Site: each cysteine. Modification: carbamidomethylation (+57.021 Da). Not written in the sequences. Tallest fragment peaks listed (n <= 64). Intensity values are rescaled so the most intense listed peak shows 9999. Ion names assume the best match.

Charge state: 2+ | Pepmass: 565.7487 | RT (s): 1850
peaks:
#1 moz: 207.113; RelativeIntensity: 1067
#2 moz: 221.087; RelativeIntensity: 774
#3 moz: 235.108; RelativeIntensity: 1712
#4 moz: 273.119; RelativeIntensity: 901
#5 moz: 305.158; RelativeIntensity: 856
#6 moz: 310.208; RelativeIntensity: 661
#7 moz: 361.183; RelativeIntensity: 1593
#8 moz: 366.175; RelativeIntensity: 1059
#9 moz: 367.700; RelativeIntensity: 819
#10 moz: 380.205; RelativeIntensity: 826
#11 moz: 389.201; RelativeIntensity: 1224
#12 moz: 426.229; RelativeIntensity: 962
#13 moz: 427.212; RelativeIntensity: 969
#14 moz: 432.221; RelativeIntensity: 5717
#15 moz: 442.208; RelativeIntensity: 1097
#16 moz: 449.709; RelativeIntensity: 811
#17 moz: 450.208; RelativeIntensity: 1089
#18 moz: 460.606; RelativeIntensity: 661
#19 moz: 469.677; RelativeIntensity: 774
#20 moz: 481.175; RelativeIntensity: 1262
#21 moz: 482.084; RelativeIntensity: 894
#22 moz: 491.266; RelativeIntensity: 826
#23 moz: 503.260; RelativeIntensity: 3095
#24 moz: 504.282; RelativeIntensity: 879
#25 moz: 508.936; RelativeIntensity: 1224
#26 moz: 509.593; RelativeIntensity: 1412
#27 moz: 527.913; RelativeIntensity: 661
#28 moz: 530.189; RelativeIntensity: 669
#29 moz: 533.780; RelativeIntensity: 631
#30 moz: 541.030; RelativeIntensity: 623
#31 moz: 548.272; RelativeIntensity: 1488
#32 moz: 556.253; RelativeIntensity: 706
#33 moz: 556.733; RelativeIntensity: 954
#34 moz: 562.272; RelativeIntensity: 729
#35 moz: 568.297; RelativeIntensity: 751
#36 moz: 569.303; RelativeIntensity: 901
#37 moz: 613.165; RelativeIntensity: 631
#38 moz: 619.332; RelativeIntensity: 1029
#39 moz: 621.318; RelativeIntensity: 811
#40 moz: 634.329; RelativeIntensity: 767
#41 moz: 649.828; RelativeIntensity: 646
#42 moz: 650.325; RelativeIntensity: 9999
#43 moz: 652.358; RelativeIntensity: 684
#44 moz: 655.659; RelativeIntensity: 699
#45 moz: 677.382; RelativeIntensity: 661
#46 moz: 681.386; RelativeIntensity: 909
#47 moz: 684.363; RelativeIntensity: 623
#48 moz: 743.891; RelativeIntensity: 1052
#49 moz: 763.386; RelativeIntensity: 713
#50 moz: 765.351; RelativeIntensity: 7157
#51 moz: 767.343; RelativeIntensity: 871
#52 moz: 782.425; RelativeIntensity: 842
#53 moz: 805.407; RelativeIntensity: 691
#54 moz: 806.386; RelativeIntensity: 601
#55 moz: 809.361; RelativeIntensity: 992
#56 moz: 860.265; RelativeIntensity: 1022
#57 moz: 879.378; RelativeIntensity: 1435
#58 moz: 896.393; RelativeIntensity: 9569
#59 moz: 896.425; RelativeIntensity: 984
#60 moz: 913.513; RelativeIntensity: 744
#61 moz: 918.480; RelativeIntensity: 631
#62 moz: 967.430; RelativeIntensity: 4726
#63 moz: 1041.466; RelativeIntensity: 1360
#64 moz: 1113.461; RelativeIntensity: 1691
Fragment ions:
207.113  a(2)
235.108  b(2)
273.119  y(2)-NH3
361.183  y(3)
432.221  y(4)
481.175  b(4)
503.260  y(5)
650.325  y(6)
765.351  y(7)
896.393  y(8)
967.430  y(9)
Sequence: YAMDFAAADR (0.99)
Share of listed intensity explained: 50%
Organism: Caulobacter vibrioides
Stretches of unproven order: A8-R10

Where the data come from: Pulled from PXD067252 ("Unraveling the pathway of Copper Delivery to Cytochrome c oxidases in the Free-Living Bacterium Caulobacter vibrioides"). Organism of origin: Caulobacter vibrioides NA1000. Peptides were generated by digestion with trypsin. The mass spectrometer was timsTOF Pro.